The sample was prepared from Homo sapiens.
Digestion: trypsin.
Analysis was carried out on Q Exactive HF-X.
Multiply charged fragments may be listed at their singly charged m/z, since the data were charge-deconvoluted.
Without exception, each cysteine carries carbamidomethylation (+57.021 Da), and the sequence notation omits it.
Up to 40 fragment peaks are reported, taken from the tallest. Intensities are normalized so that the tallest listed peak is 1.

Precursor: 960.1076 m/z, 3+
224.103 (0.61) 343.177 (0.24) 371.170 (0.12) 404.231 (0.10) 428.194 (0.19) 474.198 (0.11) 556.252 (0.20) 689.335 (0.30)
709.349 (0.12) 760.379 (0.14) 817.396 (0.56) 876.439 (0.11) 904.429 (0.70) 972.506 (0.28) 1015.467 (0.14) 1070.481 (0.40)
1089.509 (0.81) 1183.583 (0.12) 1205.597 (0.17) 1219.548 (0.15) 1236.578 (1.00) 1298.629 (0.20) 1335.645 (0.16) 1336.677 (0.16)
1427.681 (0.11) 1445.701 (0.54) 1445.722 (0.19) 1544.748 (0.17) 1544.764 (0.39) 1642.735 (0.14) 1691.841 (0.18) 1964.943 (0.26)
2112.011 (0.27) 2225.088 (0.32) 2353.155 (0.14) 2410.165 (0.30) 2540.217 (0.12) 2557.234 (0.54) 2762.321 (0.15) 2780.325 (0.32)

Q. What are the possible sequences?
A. S[Phospho]GPFGQIFRPDNFVFGQSGAGNNWAK
Posterior probability: 0.99

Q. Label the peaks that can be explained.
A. y3 +WAK = 404.231, y6 +GNN = 689.335, y7 +A = 760.379, y8 +G = 817.396, y9 +S = 904.429, y11 +GQ = 1089.509, y12 +F = 1236.578, y13 +V = 1335.645, y18 = 1964.943, y19 +F = 2112.011, y20 +I = 2225.088, y21 +Q = 2353.155, y22 +G = 2410.165, y22++ = 1205.597, y23 +F = 2557.234, b9 = 1070.481, b14 = 1642.735, y10-NH3 = 1015.467, y12-NH3 = 1219.548, y23-NH3 = 2540.217, b3-H3PO4 = 224.103, b4-H3PO4 = 371.170, b5-H3PO4 = 428.194, b6-H3PO4 = 556.252, b9-H3PO4 = 972.506, b12-H3PO4 = 1298.629, b13-H3PO4 = 1445.701, b14-H3PO4 = 1544.764, b15-H3PO4 = 1691.841, PDNF internal = 474.198

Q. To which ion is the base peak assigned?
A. Assignment for m/z 1236.578: y12, i.e. the last 12 residues (FGQSGAGNNWAK), charge 1+.

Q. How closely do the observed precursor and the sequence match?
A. We calculate m/z 960.1081, so the error is -0.5 ppm.